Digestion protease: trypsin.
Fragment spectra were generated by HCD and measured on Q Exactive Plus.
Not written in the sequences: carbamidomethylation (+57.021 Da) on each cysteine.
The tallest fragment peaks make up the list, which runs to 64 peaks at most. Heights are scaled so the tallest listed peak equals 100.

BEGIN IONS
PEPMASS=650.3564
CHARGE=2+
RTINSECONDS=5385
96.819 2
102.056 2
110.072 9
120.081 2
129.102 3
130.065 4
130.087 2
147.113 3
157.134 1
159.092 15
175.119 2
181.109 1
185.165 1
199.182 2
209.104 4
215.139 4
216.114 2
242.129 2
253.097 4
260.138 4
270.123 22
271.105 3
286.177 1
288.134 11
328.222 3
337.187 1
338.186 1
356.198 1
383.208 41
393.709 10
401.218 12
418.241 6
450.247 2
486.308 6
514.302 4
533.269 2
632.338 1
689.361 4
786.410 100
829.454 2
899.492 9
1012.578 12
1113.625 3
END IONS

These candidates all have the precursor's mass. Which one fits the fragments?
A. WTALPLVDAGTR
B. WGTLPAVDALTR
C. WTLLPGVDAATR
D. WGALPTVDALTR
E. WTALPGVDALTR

Option: C; peptide: WTLLPGVDAATR. Number of matched b and y ions: 4 for A, 2 for B, 14 for C, 2 for D and 4 for E.

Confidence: firm
Interpreted peaks: immonium W 159.092, y1 175.119, TL internal 215.139, a2 260.138, b2-H2O 270.123, b2 288.134, TLL internal 328.222, b3-H2O 383.208, y8 2+ 393.709, b3 401.218, y4 418.241, y9 2+ 450.247, a4 486.308, b4 514.302, y5 533.269, y6 632.338, y7 689.361, y8 786.410, y9 899.492, y10 1012.578, y11 1113.625